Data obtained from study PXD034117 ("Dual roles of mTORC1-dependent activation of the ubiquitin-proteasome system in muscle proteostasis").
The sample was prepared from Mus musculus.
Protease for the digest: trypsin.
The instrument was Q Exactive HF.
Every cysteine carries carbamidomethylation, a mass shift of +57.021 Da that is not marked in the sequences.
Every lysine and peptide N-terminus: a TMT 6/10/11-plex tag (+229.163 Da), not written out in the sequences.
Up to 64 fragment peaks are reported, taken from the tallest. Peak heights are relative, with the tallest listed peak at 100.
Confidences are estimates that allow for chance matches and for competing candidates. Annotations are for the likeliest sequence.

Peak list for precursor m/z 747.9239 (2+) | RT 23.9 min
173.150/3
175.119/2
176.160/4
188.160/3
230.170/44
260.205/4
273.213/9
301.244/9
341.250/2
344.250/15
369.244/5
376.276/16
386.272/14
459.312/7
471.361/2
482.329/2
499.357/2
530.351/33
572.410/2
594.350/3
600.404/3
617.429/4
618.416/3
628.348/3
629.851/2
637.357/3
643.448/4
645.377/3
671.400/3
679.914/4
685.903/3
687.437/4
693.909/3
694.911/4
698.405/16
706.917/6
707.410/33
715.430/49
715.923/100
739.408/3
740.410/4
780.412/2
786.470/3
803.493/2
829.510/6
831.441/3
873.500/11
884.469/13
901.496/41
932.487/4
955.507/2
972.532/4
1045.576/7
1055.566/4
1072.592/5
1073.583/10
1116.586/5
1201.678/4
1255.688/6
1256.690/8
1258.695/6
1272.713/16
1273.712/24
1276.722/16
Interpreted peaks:
230.170 intact tag
376.276 y1
386.272 b1
459.312 y2-CH4SO
471.361 a2
482.329 b2-NH3
499.357 b2
530.351 y3-CH4SO
572.410 a3
594.350 y3
600.404 b3
645.377 y4-CH4SO
687.437 a4
698.405 b4-NH3
715.430 b4
715.923 parent-CH4SO 2+
739.408 parent-NH3 2+
780.412 y5
786.470 b5
831.441 y6-CH4SO
873.500 a6
884.469 b6-NH3
901.496 b6
932.487 y7-CH4SO
955.507 b7-NH3
972.532 b7
1045.576 y8-CH4SO
1055.566 b8-CH4SO
Top hit: RLTDADAM[+15.9949]K
Assignment confidence: near certain
PTMs: oxidation on M8
Calculated monoisotopic mass: 1493.8278 Da
Bonds covered: 8 of 8
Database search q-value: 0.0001
Organism: Mus musculus